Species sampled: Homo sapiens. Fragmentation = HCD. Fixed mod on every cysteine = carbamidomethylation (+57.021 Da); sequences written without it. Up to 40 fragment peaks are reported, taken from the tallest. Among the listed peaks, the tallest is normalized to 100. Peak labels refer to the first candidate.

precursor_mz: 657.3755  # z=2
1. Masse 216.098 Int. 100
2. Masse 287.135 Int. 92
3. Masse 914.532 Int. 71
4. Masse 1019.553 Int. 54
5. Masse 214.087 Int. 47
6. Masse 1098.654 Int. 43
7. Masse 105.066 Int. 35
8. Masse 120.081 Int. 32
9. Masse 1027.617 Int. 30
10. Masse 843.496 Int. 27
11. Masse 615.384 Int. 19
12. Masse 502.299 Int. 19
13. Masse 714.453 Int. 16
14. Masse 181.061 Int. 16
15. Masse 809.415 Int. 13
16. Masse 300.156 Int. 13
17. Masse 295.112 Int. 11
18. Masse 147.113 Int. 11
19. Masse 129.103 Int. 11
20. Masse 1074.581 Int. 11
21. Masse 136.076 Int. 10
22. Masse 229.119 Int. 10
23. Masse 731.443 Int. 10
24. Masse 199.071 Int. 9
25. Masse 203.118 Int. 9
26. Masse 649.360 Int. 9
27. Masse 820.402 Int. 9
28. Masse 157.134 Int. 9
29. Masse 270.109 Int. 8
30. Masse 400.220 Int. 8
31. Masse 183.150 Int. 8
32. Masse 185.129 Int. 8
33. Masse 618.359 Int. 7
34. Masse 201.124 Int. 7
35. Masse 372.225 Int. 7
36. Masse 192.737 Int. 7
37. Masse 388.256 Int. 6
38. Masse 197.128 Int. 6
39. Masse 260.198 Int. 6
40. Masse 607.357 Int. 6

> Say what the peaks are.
{"147.113": "y1", "260.198": "y2", "388.256": "y3", "502.299": "y4", "615.384": "y5", "714.453": "y6", "843.496": "y7", "914.532": "y8", "1027.617": "y9", "1098.654": "y10", "216.098": "b2", "287.135": "b3", "400.220": "b4", "129.103": "y1-H2O", "199.071": "b2-NH3", "270.109": "b3-NH3", "372.225": "a4", "157.134": "AI-CO internal", "185.129": "AI internal", "201.124": "EV-CO internal", "229.119": "EV internal", "300.156": "AEV internal"}

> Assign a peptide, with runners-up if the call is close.
  SQAIAEVLNQLK: 99%

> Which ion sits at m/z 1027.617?
m/z 1027.617 represents y9, namely the last 9 residues (IAEVLNQLK), charge 1+.

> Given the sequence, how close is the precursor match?
By calculation the m/z is 657.3748, which means an error of +1.1 ppm.

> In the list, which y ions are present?
y1, y2, y3, y4, y5, y6, y7, y8, y9 and y10.

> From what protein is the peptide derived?
Desmoplakin (DSP, P15924), residues 716 to 727.